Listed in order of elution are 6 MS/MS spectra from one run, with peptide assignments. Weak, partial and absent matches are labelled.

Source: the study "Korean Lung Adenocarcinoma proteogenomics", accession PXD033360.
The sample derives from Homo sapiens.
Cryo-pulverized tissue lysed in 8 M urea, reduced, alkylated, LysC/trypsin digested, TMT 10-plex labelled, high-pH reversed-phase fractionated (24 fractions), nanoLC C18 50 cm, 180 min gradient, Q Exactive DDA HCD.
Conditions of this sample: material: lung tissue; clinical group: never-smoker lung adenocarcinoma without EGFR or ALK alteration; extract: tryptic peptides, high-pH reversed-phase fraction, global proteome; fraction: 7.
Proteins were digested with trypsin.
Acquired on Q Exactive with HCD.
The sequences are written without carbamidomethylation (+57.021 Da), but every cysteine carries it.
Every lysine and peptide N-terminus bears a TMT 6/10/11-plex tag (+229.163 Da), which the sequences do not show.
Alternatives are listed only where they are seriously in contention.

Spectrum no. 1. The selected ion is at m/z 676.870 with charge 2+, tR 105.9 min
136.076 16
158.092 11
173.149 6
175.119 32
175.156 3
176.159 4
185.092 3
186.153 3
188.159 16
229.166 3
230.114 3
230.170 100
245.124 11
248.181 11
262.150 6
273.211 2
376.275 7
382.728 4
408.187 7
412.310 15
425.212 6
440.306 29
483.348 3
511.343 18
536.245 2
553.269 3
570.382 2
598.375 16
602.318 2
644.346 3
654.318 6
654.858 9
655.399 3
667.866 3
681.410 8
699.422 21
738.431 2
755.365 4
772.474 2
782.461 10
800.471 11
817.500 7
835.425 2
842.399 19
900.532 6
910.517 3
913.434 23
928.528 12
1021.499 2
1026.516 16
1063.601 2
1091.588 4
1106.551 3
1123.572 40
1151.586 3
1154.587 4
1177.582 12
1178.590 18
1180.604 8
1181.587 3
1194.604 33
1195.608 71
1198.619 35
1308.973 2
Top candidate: PLASTTQYSR
Certainty: 0.99
Alternatives: none close
Calculated mass: 1351.7299 Da | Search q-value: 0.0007 | Observed mass: 1351.725 Da | Cleavage: one end was not made by the enzyme
Explained peaks: 175.119 -> y1+, 262.150 -> y2+, 425.212 -> y3+, 553.269 -> y4+, 654.318 -> y5+, 755.365 -> y6+, 842.399 -> y7+, 913.434 -> y8+, 1026.516 -> y9+, 440.306 -> b2+, 511.343 -> b3+, 598.375 -> b4+, 699.422 -> b5+, 800.471 -> b6+, 928.528 -> b7+, 1091.588 -> b8+, 158.092 -> y1-NH3+, 245.124 -> y2-NH3+, 408.187 -> y3-NH3+, 536.245 -> y4-NH3+, 681.410 -> b5-H2O+, 782.461 -> b6-H2O+, 910.517 -> b7-H2O+, 412.310 -> a2+, 483.348 -> a3+, 570.382 -> a4+, 772.474 -> a6+, 900.532 -> a7+, 1063.601 -> a8+, 667.866 -> precursor-H2O++, 230.114 -> internal TQ, 136.076 -> imm. Y, 230.170 -> intact tag

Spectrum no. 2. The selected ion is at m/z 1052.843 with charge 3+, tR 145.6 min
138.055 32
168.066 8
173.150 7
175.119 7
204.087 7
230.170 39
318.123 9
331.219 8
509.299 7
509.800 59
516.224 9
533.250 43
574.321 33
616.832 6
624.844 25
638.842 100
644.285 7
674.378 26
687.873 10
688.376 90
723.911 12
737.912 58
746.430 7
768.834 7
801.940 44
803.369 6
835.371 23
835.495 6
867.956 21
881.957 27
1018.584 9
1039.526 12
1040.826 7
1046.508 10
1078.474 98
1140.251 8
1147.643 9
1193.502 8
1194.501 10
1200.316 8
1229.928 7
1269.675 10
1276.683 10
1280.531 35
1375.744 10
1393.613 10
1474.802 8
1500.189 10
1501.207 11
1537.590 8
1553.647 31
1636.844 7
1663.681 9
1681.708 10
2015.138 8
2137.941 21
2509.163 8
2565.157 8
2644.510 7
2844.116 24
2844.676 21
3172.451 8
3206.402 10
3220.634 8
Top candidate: TTGGKDEEVVQCLSDGWSSQPTCR selected as M+1
Certainty: 0.99
Alternatives: none close
Calculated mass: 3154.5065 Da | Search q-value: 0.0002 | Observed mass: 3155.507 Da (M+1 peak)
Explained peaks: 175.119 -> y1+, 533.250 -> y4+, 835.371 -> y7+, 1078.474 -> y9+, 1193.502 -> y10+, 1280.531 -> y11+, 1393.613 -> y12+, 1553.647 -> y13+, 1681.708 -> y14+, 2137.941 -> y18+, 331.219 -> b1+, 1018.584 -> b6+, 509.800 -> b6++, 1147.643 -> b7+, 574.321 -> b7++, 1276.683 -> b8+, 638.842 -> b8++, 1375.744 -> b9+, 688.376 -> b9++, 1474.802 -> b10+, 737.912 -> b10++, 801.940 -> b11++, 881.957 -> b12++, 1039.526 -> b15++, 318.123 -> y2-NH3+, 516.224 -> y4-NH3+, 644.285 -> y5-NH3+, 1663.681 -> y14-H2O+, 1046.508 -> precursor-H2O+++, 230.170 -> intact tag, 1194.501 -> y10+ isotope

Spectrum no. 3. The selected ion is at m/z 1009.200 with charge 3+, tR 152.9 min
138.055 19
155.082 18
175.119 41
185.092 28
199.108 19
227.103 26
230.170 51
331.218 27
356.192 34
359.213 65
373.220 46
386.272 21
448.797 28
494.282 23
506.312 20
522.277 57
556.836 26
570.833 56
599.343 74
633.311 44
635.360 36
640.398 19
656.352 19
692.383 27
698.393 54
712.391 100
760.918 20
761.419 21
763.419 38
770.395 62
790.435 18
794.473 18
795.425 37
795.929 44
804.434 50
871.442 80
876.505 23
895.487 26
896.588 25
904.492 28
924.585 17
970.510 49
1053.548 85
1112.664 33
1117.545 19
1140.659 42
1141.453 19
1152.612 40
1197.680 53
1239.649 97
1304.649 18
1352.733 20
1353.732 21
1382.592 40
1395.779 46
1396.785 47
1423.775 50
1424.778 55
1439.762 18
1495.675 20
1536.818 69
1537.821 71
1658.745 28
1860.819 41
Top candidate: RLTGPGLSEGPEPSISVM[+15.9949]VTGGPWPTR selected as M+2
Certainty: 0.99
Alternatives: none close
Calculated mass: 3022.5749 Da | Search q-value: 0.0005 | Observed mass: 3024.578 Da (M+2 peak)
Explained peaks: 175.119 -> y1+, 373.220 -> y3+, 656.352 -> y5+, 770.395 -> y7+, 871.442 -> y8+, 970.510 -> y9+, 1117.545 -> y10+, 386.272 -> b1+, 924.585 -> b7+, 506.312 -> b8++, 1140.659 -> b9+, 570.833 -> b9++, 1197.680 -> b10+, 599.343 -> b10++, 1423.775 -> b12+, 712.391 -> b12++, 760.918 -> b13++, 804.434 -> b14++, 904.492 -> b16++, 356.192 -> y3-NH3+, 1053.548 -> y10-CH4SO+, 1152.612 -> y11-CH4SO+, 1239.649 -> y12-CH4SO+, 1352.733 -> y13-CH4SO+, 1439.762 -> y14-CH4SO+, 1536.818 -> y15-CH4SO+, 640.398 -> b4-NH3+, 794.473 -> b6-NH3+, 795.425 -> b14-H2O++, 895.487 -> b16-H2O++, 896.588 -> a7+, 1112.664 -> a9+, 1395.779 -> a12+, 155.082 -> internal GP, 185.092 -> internal PS, 199.108 -> internal PT, 227.103 -> internal PE, 230.170 -> intact tag, 761.419 -> b13++ isotope, 795.929 -> b14-H2O++ isotope, 1353.732 -> y13-CH4SO+ isotope, 1396.785 -> a12+ isotope, 1424.778 -> b12+ isotope, 1537.821 -> y15-CH4SO+ isotope

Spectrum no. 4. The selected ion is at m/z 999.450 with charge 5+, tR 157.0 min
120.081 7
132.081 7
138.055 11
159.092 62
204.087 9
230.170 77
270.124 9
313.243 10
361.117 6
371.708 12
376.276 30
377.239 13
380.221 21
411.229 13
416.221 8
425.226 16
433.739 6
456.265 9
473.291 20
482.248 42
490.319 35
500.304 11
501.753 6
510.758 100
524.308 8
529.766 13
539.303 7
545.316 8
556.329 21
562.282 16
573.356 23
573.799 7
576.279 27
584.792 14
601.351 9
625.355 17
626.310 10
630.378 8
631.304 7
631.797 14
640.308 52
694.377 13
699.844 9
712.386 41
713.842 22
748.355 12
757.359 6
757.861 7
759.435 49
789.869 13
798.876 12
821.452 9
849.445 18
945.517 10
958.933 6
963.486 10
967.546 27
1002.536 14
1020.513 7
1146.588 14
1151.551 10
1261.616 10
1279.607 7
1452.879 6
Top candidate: FFTSHNGMQFSTWDNDNDKFEGNCAEQDGSGWWM[+15.9949]NK selected as M+2
Certainty: 0.50
Alternatives: FFTSHNGMQFSTW[+15.9949]DNDNDKFEGNCAEQDGSGWWMNK selected as M+2 [0.10]; FFTSHNGMQFSTWDNDNDKFEGNCAEQDGSGW[+15.9949]WMNK selected as M+2 [0.10]; FFTSHNGMQFSTWDNDNDKFEGNCAEQDGSGWW[+15.9949]MNK selected as M+2 [0.10]
The site of the modification is ambiguous.
Observed mass: 4992.214 Da (M+2 peak)
Explained peaks (top candidate): 376.276 -> y1+, 490.319 -> y2+, 377.239 -> b1+, 524.308 -> b2+, 625.355 -> b3+, 712.386 -> b4+, 849.445 -> b5+, 425.226 -> b5++, 963.486 -> b6+, 482.248 -> b6++, 1020.513 -> b7+, 510.758 -> b7++, 1151.551 -> b8+, 576.279 -> b8++, 1279.607 -> b9+, 640.308 -> b9++, 713.842 -> b10++, 757.359 -> b11++, 473.291 -> y2-NH3+, 573.356 -> y3-CH4SO+, 759.435 -> y4-CH4SO+, 945.517 -> y5-CH4SO+, 1002.536 -> y6-CH4SO+, 1146.588 -> y8-CH4SO+, 1261.616 -> y9-CH4SO+, 694.377 -> b4-H2O+, 416.221 -> b5-H2O++, 501.753 -> b7-H2O++, 631.304 -> b9-H2O++, 631.797 -> b9-NH3++, 748.355 -> b11-H2O++, 798.876 -> b12-H2O++, 821.452 -> a5+, 361.117 -> internal CAE, 120.081 -> imm. F, 159.092 -> imm. W, 230.170 -> intact tag, 757.861 -> b11++ isotope

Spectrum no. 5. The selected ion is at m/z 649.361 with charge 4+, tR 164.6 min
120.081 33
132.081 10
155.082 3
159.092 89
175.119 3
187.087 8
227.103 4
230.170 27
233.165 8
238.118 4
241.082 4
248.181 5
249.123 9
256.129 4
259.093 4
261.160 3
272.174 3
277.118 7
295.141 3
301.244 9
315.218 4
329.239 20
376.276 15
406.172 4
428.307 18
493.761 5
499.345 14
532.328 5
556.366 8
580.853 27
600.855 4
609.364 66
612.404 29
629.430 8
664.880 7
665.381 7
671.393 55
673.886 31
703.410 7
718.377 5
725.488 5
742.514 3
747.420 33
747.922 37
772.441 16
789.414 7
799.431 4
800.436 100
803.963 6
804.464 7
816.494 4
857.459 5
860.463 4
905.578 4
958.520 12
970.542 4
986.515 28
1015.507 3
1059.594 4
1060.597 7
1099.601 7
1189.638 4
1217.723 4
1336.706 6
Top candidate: VVAGDEWLFEGPGTYIPRK selected as M+2
Certainty: 0.99
Alternatives: none close
Calculated mass: 2591.4154 Da | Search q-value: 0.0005 | Observed mass: 2593.415 Da (M+2 peak)
Explained peaks: 376.276 -> y1+, 629.430 -> y3+, 315.218 -> y3++, 742.514 -> y4+, 905.578 -> y5+, 532.328 -> y7++, 580.853 -> y8++, 1217.723 -> y9+, 609.364 -> y9++, 673.886 -> y10++, 747.420 -> y11++, 803.963 -> y12++, 329.239 -> b1+, 428.307 -> b2+, 499.345 -> b3+, 556.366 -> b4+, 671.393 -> b5+, 800.436 -> b6+, 986.515 -> b7+, 1099.601 -> b8+, 612.404 -> y3-NH3+, 725.488 -> y4-NH3+, 600.855 -> y9-NH3++, 664.880 -> y10-H2O++, 301.244 -> a1+, 772.441 -> a6+, 958.520 -> a7+, 155.082 -> internal GP, 233.165 -> internal LF-CO, 238.118 -> internal PGT-H2O, 249.123 -> internal FE-CO, 256.129 -> internal PGT, 261.160 -> internal LF, 277.118 -> internal FE, 120.081 -> imm. F, 159.092 -> imm. W, 230.170 -> intact tag, 665.381 -> y10-H2O++ isotope, 747.922 -> y11++ isotope, 804.464 -> y12++ isotope

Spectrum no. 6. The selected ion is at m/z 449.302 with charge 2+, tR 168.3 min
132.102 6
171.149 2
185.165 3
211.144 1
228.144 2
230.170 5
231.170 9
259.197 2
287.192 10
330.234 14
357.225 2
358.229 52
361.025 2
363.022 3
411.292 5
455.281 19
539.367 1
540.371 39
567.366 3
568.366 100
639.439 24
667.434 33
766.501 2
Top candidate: GAPLVVI
Certainty: 0.95
Alternatives: none close
Calculated mass: 896.5898 Da | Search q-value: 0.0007 | Observed mass: 896.589 Da | Cleavage: one end was not made by the enzyme
Explained peaks: 132.102 -> y1+, 231.170 -> y2+, 540.371 -> y5+, 287.192 -> b1+, 358.229 -> b2+, 455.281 -> b3+, 568.366 -> b4+, 667.434 -> b5+, 766.501 -> b6+, 259.197 -> a1+, 639.439 -> a5+, 211.144 -> internal PL, 230.170 -> intact tag